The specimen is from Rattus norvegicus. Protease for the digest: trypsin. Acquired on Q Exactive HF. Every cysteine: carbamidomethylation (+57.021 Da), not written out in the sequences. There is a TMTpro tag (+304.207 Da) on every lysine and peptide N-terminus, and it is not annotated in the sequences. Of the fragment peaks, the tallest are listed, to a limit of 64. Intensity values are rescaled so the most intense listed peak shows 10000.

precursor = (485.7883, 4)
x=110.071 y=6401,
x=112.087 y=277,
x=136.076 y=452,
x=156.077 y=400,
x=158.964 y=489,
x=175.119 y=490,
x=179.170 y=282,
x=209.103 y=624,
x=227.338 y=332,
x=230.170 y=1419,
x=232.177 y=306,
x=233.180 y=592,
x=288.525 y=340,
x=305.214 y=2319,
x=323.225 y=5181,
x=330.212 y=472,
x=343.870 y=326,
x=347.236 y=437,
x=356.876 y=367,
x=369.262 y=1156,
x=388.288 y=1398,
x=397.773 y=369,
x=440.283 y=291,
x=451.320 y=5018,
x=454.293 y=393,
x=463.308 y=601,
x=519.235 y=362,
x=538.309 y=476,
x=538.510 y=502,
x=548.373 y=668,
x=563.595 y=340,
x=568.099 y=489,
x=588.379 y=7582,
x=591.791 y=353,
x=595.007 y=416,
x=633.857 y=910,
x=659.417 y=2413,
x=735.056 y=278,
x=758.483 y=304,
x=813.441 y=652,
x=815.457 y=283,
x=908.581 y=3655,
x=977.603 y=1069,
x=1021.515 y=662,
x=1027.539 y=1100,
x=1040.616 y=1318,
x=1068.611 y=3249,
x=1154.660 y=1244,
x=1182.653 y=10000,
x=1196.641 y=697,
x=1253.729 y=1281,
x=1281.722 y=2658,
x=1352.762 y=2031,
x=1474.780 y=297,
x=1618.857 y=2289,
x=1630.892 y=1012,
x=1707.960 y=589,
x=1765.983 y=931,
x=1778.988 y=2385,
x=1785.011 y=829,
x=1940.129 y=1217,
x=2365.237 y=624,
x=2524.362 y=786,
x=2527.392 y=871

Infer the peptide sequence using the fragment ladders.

The precursor at m/z 485.7883, charge 4+, has a neutral mass of 1939.124 Da.

y series | from C-terminus | start H2O + H+ (19.018):
y1 451.320: +432.302 = K(+304.21)
y2 588.379: +137.059 = H
y3 659.417: +71.038 = A
y4 758.483: +99.066 = V
End of the y ladder to MH+: 1181.65 = an unread stretch

The b ladder begins at 1.007 (a proton) and is read from the N-terminus:
b? 908.581: +907.574 = an unread stretch
b? 1068.611: +160.030 = C(+57.02)
b? 1182.653: +114.042 = N
b? 1281.722: +99.069 = V
b? 1352.762: +71.040 = A
Difference between MH+ less water and the last b ion: 569.36 = perhaps H + K(+304.21) (order unknown)

Reading, N- to C-terminus: <907.574>CNVAHK (unresolved stretches are given as masses).

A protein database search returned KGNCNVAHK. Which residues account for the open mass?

907.574: (tmtpro)-K(tmtpro)GN, 907.574 by calculation
Its calculated mass is 1939.124 Da, and the precursor gives 1939.124.

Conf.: 99%
Identified fragments:
Imm-H: 110.071
AH internal: 209.103
whole tag: 305.214
y3++: 330.212
b1++: 369.262
b2++: 397.773
y1: 451.320
y2: 588.379
y3: 659.417
y4: 758.483
b3: 908.581
a4: 1040.616
b4: 1068.611
a5: 1154.660
b5: 1182.653
a6: 1253.729
b6: 1281.722
b7: 1352.762
parent: 1940.129